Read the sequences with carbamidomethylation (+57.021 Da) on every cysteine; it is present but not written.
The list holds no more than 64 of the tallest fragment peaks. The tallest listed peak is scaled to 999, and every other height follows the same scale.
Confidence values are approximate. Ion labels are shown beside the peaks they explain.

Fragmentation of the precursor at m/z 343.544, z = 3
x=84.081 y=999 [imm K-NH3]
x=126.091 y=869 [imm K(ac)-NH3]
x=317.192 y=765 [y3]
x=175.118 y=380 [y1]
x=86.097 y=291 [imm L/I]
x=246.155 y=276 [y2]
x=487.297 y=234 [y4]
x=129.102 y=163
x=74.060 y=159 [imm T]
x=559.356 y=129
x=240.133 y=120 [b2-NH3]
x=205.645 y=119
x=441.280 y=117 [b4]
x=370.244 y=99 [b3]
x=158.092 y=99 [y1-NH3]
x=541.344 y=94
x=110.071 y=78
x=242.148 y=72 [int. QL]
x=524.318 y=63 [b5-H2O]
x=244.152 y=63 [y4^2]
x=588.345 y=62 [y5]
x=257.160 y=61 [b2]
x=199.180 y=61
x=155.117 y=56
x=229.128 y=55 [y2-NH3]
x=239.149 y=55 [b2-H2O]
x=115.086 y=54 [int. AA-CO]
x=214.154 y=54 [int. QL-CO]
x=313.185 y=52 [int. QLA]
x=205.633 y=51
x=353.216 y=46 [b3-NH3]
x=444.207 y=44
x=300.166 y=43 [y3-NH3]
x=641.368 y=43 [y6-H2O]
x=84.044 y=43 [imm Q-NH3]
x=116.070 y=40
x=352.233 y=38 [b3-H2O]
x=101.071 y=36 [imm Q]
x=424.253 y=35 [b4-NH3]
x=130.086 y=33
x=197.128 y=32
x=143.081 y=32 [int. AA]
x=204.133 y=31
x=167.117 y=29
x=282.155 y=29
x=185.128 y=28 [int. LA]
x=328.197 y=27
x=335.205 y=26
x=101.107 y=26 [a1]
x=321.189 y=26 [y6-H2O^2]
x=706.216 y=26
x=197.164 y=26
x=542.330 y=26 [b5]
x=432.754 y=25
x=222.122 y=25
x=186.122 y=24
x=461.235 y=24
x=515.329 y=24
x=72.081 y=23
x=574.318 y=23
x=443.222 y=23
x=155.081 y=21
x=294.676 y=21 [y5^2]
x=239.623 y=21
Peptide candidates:
1. KQLATK(ac)AAR: 0.99
Mods: acetylation on K6
Chemical formula: C44H81N15O13
Matched intensity: 80%
Measured neutral mass: 1027.610 Da

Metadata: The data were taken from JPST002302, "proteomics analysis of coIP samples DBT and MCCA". The specimen is from Mus musculus. The sample: treatment: anti-DBT antibody pull-down. Proteins were proteolysed with trypsin. Fragmentation by HCD; spectra measured on Q Exactive.